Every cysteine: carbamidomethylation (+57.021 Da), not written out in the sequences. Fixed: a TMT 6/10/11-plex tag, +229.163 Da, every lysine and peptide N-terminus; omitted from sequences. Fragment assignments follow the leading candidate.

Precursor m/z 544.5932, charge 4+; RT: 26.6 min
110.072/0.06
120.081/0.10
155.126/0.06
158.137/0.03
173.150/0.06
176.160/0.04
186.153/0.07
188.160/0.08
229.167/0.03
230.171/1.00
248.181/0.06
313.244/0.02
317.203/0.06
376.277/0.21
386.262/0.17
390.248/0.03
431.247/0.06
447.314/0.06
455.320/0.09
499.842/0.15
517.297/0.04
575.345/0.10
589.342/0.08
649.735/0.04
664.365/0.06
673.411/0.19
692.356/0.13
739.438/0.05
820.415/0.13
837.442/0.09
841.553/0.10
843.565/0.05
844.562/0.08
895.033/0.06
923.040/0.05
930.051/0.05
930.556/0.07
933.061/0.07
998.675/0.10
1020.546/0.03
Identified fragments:
120.081: immonium F
230.171: intact tag
317.203: b1
376.277: y1
431.247: b2
447.314: y2
499.842: y5^2
517.297: a3
589.342: b6^2
664.365: a4
692.356: b4
820.415: b5
998.675: y5
What it could be:
1. SNNFQKPKPAK - firm
Elemental formula: C88[13C]16H171N21[15N]4O24; Calculated monoisotopic mass: 2174.3347 Da; Error: +4.1 ppm; Bond coverage: 7 of 10; Measured neutral mass: 2174.344 Da

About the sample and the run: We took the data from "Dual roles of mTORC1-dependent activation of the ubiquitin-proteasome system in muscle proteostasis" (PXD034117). Sample species: Mus musculus. The enzyme used for digestion was trypsin. The experiment used Q Exactive HF as its mass spectrometer.